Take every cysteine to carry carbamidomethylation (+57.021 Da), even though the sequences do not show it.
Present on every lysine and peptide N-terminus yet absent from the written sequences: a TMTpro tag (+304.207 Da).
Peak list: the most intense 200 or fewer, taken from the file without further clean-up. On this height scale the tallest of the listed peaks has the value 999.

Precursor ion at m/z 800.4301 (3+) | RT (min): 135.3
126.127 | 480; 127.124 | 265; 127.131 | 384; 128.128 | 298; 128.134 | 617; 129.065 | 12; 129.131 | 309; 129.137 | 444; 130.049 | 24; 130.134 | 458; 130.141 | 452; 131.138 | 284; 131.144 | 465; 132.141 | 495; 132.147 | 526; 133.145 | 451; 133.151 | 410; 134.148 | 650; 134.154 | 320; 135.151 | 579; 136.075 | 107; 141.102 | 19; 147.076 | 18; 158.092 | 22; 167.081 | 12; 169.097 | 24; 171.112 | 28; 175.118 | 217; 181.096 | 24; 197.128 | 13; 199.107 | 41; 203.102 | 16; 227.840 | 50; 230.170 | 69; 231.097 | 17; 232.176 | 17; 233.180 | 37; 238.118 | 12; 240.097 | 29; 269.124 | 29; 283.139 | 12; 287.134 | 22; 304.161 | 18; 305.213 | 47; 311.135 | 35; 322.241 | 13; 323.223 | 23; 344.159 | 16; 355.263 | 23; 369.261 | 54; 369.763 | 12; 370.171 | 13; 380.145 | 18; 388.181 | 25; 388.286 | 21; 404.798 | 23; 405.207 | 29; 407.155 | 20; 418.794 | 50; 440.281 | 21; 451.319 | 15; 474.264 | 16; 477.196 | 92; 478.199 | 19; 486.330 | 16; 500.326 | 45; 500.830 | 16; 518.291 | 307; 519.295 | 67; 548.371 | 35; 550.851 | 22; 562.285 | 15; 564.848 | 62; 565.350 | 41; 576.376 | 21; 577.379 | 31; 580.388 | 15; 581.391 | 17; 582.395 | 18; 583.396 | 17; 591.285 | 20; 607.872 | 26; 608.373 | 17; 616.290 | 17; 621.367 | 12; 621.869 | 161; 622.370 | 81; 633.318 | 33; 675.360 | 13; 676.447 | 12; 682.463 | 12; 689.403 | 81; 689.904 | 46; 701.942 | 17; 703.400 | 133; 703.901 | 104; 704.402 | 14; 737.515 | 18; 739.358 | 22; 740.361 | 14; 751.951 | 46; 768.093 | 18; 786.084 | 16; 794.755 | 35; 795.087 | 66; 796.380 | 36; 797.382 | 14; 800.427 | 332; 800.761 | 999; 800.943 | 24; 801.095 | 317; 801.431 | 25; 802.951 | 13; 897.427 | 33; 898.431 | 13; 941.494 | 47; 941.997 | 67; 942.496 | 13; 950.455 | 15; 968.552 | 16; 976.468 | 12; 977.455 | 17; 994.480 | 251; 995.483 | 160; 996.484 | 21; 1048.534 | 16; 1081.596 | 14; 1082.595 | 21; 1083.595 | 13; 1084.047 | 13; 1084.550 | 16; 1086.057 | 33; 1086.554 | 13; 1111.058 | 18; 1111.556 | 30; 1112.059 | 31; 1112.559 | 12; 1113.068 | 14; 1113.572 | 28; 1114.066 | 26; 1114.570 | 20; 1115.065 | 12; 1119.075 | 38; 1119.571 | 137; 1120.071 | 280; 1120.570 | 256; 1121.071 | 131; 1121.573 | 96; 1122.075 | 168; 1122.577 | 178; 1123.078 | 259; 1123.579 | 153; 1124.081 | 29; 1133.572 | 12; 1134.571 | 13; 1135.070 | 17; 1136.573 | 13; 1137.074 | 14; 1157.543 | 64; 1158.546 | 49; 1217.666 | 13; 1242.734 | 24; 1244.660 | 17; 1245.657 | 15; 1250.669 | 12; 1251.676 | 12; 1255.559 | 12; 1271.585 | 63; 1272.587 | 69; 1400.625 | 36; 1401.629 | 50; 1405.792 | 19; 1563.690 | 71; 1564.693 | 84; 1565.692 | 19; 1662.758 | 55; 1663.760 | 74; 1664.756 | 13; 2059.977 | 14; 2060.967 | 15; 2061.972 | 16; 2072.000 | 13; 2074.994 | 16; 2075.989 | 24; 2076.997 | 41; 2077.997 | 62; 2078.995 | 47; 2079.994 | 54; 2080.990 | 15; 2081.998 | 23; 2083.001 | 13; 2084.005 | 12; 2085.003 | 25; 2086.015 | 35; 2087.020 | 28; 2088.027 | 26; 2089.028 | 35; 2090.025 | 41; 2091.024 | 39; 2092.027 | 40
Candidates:
- KVYENYPTYDLTER - very high, 99%
Modifications: only the fixed ones
Theoretical neutral mass: 2398.2666 Da
Intensity explained: 68%
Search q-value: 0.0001
Residues whose order the peaks leave open: none
Assignments:
  126.13 reporter
  127.12 reporter
  127.13 reporter
  128.13 reporter
  128.13 reporter
  129.13 reporter
  129.14 reporter
  130.13 reporter
  130.14 reporter
  131.14 reporter
  131.14 reporter
  132.14 reporter
  132.15 reporter
  133.15 reporter
  133.15 reporter
  134.15 reporter
  134.15 reporter
  135.15 reporter
  136.08 Y immonium
  158.09 y1-NH3
  171.11 int(PT-CO)
  175.12 y1
  181.10 int(PT-H2O)
  199.11 int(PT)
  203.10 int(TE-CO)
  231.10 int(TE)
  287.13 y2-NH3
  304.16 y2
  305.21 intact tag
  369.26 b1^2
  369.76 b1^2 13C
  380.15 int(TYD)
  388.18 y3-NH3
  405.21 y3
  407.16 int(YEN)
  418.79 b2^2
  477.20 int(PTYD)
  478.20 int(PTYD) 13C
  500.33 b3^2
  500.83 b3^2 13C
  518.29 y4
  519.30 y4 13C
  564.85 b4^2
  565.35 b4^2 13C
  616.29 y5-NH3
  621.87 b5^2
  622.37 b5^2 13C
  633.32 y5
  703.40 b6^2
  703.90 b6^2 13C
  704.40 b6^2 13C2
  737.52 b1
  794.76 precursor-NH3^3
  795.09 precursor-NH3^3 13C
  796.38 y6
  797.38 y6 13C
  800.43 precursor^3
  897.43 y7
  898.43 y7 13C
  941.49 b10^2
  942.00 b10^2 13C
  942.50 b10^2 13C2
  976.47 y8-H2O
  977.46 y8-NH3
  994.48 y8
  995.48 y8 13C
  996.48 y8 13C2
  1157.54 y9
  1158.55 y9 13C
  1242.73 b5
  1271.59 y10
  1272.59 y10 13C
  1400.63 y11
  1401.63 y11 13C
  1405.79 b6
  1563.69 y12
  1564.69 y12 13C
  1565.69 y12 13C2
  1662.76 y13
  1663.76 y13 13C
  1664.76 y13 13C2

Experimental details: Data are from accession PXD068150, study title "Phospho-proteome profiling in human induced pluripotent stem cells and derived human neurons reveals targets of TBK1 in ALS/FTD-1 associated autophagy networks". The sample under study is from Homo sapiens. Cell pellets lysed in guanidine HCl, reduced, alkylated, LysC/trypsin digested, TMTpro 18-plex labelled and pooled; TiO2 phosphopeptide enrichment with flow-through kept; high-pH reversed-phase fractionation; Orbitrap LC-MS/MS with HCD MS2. Sample conditions: method: TMTpro 18-plex, Orbitrap HCD MS2. Proteins were subjected to digestion with trypsin. The fragmentation method was HCD.